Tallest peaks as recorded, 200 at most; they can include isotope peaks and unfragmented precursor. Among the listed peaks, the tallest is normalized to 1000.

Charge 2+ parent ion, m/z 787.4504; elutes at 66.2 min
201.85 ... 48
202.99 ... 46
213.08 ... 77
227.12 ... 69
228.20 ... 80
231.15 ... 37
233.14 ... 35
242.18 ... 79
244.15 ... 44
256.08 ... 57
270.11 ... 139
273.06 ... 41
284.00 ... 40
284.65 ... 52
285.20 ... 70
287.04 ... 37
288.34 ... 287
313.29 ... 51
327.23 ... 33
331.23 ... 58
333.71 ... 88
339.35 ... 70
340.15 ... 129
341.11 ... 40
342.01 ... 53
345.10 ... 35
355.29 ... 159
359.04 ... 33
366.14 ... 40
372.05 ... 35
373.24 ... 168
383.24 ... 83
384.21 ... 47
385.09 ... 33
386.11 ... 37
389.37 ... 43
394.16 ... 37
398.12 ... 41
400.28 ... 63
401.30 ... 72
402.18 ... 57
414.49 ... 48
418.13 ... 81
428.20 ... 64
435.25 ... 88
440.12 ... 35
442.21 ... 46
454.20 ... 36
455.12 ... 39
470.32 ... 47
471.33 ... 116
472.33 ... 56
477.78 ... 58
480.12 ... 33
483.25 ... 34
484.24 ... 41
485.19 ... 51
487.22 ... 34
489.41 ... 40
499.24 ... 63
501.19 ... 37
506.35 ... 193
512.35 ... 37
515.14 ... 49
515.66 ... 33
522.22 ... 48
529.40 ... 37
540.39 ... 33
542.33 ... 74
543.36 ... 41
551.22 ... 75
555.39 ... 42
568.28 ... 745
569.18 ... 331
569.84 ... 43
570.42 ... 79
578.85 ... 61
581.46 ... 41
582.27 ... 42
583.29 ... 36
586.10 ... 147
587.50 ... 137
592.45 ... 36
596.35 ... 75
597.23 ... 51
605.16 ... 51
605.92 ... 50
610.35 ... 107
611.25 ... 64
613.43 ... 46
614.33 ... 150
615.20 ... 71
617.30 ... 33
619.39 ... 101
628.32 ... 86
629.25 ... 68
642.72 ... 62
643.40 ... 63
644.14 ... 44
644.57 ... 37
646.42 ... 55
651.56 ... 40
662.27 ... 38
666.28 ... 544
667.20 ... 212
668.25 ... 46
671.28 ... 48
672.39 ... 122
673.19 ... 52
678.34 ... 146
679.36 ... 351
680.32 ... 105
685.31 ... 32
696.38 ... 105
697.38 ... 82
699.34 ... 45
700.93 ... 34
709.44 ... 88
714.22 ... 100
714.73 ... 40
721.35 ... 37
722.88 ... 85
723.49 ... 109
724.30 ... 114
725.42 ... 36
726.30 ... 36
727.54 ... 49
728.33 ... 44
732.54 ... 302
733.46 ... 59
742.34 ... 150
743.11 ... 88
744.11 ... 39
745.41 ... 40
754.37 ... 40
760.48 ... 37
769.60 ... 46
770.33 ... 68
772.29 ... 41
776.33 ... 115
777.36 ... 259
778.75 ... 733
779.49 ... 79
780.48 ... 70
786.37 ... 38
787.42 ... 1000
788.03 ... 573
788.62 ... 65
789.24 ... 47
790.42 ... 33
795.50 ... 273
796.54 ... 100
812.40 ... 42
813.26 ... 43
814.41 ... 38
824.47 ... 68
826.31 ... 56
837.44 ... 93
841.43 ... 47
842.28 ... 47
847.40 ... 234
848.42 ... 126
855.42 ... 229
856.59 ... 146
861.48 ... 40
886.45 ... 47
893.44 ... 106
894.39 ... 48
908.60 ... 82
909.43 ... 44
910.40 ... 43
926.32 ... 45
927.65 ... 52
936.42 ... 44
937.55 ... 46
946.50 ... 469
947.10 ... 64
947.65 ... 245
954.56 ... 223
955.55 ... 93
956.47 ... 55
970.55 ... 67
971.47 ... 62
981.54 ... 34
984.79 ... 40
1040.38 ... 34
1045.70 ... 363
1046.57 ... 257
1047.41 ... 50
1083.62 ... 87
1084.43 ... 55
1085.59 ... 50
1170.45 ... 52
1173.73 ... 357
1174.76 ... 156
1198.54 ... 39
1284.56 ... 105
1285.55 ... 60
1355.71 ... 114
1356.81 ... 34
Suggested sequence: ETGIKVVDLLAPYR
Est. probability: 99%
Modified residues: none; Formula: C72H120N18O21; Calculated mass: 1572.8875 Da; Error: -0.8 ppm; Share of listed intensity explained: 25%; From protein: ATP synthase subunit beta, chloroplastic (atpB, P19366); Protein's organism: Arabidopsis thaliana; Precursor neutral mass: 1572.886 Da; Cleavage: one end was not made by the enzyme; Order not fixed by the main ion series: E1-T2, P12-R14
Fragment matches: {"778.75": "precursor-18^2", "946.50": "y8", "1045.70": "y9", "1173.73": "y10", "732.54": "y6", "288.34": "b3", "1046.57": "y9 M+1", "847.40": "y7", "506.35": "y4", "373.24": "a4", "1174.76": "y10 M+1", "270.11": "b3-18", "587.50": "y10^2", "848.42": "y7 M+1", "610.35": "b6-18", "619.39": "y5", "709.44": "b7-18", "435.25": "y3", "628.32": "b6", "383.24": "b4-18", "213.08": "b2-18", "401.30": "b4", "824.47": "b8-18", "733.46": "y6 M+1", "727.54": "b7", "512.35": "b5-17", "529.40": "b5", "231.15": "b2"}

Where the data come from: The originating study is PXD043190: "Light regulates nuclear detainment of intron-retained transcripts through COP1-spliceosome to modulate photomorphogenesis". The analysed material came from Arabidopsis thaliana. The sample: genotype: DCS5 overexpression (YFP tag); treatment: immunoprecipitation bait DCS5 (YFP tag). Enzymatic digestion was performed using trypsin. Fragmentation: HCD; instrument: Orbitrap Fusion. Fragments were measured at unit resolution, so match them within 0.5 m/z.